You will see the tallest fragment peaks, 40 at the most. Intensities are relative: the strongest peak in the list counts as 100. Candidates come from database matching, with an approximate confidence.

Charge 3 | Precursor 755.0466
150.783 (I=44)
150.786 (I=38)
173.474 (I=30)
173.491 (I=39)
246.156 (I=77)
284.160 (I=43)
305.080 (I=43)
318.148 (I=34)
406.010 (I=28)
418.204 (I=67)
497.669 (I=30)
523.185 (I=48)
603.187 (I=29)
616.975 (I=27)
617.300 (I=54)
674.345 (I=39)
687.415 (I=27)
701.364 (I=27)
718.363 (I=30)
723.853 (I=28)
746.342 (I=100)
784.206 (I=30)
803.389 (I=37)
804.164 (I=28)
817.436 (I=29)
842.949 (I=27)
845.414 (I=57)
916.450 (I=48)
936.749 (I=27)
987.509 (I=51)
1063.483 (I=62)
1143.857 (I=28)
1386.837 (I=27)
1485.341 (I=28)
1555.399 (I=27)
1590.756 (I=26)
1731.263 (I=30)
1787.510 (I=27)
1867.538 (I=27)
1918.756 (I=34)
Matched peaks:
mz,ion
246.156,y2
284.160,b3-H2O
318.148,int GIM(+15.99)
418.204,y4
617.300,y6
718.363,b7
723.853,y15(2+)
746.342,y7
817.436,b8
845.414,y8
916.450,y9
1063.483,y10
Ranking:
#1 STLTDSLVAAAGIM(+15.99)AVEQAGDAR	good
Mods: oxidation on M14
Chemical formula: C93H159N27O36S
Precursor mass error: +0.8 ppm
Intensity explained: 41%
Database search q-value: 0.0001
Protein match: Elongation factor Tu, chloroplastic (CHLRE_12g516200v5, A8JHX9)
Observed mass: 2262.118 Da

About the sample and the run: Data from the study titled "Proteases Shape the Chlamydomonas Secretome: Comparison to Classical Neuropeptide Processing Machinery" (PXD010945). The analysed material came from Chlamydomonas reinhardtii. Digestion: trypsin. Tandem mass spectra were obtained on Orbitrap Fusion.